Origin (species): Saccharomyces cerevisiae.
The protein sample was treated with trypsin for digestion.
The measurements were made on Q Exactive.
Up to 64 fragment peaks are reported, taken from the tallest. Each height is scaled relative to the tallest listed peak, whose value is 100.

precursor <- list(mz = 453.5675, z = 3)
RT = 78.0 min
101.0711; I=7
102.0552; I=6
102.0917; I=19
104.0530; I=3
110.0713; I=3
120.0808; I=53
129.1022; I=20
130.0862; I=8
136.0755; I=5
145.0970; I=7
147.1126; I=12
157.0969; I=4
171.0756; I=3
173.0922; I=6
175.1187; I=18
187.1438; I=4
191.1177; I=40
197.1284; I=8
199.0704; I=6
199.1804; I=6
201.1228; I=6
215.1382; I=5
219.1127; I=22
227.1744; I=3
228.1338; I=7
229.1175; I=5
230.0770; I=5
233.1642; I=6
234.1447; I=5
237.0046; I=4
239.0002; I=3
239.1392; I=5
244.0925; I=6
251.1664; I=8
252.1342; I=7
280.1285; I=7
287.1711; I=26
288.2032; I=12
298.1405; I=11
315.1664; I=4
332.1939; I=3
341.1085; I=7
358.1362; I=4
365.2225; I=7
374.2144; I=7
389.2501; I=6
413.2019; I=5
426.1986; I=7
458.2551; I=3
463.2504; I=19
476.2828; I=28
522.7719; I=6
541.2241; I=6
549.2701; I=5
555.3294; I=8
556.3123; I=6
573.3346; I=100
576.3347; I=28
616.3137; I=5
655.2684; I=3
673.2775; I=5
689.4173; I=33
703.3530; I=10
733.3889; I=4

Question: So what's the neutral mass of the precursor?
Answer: The expression (m/z − 1.00728) × 3 evaluates to 1357.681 Da.

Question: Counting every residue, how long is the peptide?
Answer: A total of 12 residues.

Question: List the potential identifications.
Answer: ESVQDNLPSTIR (prob. 99%)

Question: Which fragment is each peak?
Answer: 175.1187 y1, 288.2032 y2, 389.2501 y3, 476.2828 y4, 573.3346 y5, 287.1711 y5^2, 673.2775 b6, 555.3294 y5-H2O, 556.3123 y5-NH3, 199.0704 b2-H2O, 298.1405 b3-H2O, 426.1986 b4-H2O, 541.2241 b5-H2O, 655.2684 b6-H2O, 102.0552 a1, 315.1664 SVQ internal, 358.1362 QDN internal, 101.0711 imm Q